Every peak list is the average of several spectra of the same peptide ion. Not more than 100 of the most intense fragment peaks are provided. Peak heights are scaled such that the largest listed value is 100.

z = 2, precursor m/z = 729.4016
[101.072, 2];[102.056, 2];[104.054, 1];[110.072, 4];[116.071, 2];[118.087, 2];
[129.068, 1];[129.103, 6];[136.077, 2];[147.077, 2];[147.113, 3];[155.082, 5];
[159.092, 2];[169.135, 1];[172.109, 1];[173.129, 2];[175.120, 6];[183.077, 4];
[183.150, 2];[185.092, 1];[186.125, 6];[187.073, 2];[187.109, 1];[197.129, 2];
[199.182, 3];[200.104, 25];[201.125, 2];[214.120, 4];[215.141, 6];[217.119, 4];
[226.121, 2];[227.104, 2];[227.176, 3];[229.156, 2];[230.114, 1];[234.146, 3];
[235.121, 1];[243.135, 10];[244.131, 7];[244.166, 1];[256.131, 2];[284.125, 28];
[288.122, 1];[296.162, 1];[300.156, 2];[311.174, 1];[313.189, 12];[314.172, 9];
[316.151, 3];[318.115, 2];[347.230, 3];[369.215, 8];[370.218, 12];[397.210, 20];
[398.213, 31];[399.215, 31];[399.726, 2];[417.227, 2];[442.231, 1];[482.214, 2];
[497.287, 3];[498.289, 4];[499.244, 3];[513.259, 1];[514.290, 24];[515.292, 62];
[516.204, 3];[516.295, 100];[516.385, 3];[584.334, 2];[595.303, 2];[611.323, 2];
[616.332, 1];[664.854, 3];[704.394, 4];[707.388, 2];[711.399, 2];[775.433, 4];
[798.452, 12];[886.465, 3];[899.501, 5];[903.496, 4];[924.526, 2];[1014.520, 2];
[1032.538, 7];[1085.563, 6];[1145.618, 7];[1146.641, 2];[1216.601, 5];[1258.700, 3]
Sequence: AQIIQ[Deamidated]QAGNSVLSK
Reliability: fairly high
Lower-ranked matches: AQIIQQ[Deamidated]AGNSVLSK (very low)
The fragments leave the site open.
Bond coverage: 9 of 13
Order taken from the database: A1-Q2, G8-V11
Fragment assignments (first sequence):
147.11 → y1
234.15 → y2
347.23 → y3
704.39 → y7
775.43 → y8
903.50 → y9
1032.54 → y10
1145.62 → y11
1258.70 → y12
200.10 → b2
313.19 → b3
129.10 → y1-H2O
217.12 → y2-NH3
886.47 → y9-NH3
1014.52 → y10-H2O
183.08 → b2-NH3
296.16 → b3-NH3
172.11 → a2
442.23 → internal IQ[Deamidated]QA
101.07 → imm. Q

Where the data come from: Sample species: Escherichia coli. The fragmentation method was HCD.